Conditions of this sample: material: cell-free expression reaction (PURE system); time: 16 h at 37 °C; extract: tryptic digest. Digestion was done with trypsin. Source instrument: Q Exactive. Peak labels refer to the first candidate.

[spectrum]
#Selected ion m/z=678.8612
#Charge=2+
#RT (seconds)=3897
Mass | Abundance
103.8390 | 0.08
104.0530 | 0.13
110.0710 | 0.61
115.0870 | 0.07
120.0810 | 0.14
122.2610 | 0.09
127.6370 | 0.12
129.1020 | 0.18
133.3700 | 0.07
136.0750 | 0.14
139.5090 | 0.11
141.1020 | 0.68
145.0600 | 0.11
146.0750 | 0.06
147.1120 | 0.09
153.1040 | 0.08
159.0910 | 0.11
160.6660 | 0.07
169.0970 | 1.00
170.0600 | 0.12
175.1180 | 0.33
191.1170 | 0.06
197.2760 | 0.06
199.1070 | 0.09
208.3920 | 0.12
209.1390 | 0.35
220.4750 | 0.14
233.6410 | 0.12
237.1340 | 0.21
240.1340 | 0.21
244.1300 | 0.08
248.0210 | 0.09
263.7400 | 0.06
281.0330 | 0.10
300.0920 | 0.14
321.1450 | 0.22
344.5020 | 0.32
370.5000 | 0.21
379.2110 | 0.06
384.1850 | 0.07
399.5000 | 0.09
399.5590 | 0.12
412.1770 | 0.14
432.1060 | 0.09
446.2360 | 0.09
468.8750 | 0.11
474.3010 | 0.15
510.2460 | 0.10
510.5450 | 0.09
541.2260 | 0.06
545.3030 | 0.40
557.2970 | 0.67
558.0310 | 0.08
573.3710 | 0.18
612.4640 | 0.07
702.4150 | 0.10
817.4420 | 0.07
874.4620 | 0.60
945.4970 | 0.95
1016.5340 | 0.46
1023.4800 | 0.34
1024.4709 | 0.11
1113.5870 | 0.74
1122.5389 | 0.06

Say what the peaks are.
y1	175.1180
y4	474.3010
y5	573.3710
y6	702.4150
y7	817.4420
y8	874.4620
y9	945.4970
y10	1016.5340
y11	1113.5870
y11²⁺	557.2970
b2	145.0600
b3	244.1300
int PAA	240.1340
int PAAGDE	541.2260

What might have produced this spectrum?
1) SGVPAAGDEVTVVR | very high

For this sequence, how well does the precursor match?
Taking 678.8595 as the calculated m/z, the error equals +2.5 ppm.

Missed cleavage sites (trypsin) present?
None present.